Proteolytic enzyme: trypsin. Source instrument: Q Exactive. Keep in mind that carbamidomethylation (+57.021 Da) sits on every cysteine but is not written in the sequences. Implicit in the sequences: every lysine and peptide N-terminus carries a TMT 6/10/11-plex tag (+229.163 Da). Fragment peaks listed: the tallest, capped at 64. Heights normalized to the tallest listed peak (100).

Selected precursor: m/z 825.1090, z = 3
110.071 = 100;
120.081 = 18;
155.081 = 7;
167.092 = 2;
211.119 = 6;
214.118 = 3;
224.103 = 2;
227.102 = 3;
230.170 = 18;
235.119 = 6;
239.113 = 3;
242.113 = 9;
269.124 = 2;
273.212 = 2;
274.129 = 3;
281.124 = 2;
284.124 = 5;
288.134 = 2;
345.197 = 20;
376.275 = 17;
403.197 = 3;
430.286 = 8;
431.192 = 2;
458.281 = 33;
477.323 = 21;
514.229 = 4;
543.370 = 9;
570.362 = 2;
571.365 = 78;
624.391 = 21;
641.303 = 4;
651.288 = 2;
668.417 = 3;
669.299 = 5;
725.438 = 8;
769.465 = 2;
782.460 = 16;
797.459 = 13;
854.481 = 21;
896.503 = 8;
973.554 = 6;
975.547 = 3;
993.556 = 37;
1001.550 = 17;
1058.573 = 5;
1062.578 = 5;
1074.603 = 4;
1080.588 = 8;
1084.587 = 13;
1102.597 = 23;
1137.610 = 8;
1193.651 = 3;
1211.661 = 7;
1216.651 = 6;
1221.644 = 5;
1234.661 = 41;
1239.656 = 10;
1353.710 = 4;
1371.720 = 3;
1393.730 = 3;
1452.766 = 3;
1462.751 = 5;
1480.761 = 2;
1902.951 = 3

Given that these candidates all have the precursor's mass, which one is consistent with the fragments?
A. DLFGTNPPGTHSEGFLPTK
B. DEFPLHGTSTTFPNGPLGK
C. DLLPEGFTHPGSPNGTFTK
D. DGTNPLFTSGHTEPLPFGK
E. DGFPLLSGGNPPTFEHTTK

Candidate C, DLLPEGFTHPGSPNGTFTK. Matched fragment ions of the b and y series: 4 for A, 2 for B, 23 for C, 2 for D and 3 for E.

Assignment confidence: confident, 99%
Fragment ions: {"376.28": "y1+", "477.32": "y2+", "624.39": "y3+", "725.44": "y4+", "782.46": "y5+", "896.50": "y6+", "993.56": "y7+", "1080.59": "y8+", "1137.61": "y9+", "1234.66": "y10+", "1371.72": "y11+", "1902.95": "y16+", "345.20": "b1+", "458.28": "b2+", "571.37": "b3+", "668.42": "b4+", "797.46": "b5+", "854.48": "b6+", "1001.55": "b7+", "1102.60": "b8+", "1239.66": "b9+", "1393.73": "b11+", "1480.76": "b12+", "975.55": "y7-H2O+", "1062.58": "y8-H2O+", "1216.65": "y10-H2O+", "1353.71": "y11-H2O+", "1084.59": "b8-H2O+", "1221.64": "b9-H2O+", "1462.75": "b12-H2O+", "430.29": "a2+", "543.37": "a3+", "769.47": "a5+", "973.55": "a7+", "1074.60": "a8+", "1211.66": "a9+", "1452.77": "a12+", "155.08": "internal PG", "211.12": "internal TH-CO", "224.10": "internal PGS-H2O", "227.10": "internal PE", "235.12": "internal HP", "239.11": "internal TH", "242.11": "internal PGS", "269.12": "internal PNG", "284.12": "internal PEG", "431.19": "internal PEGF", "669.30": "internal PEGFTH", "110.07": "imm(H)", "120.08": "imm(F)", "230.17": "tag ion"}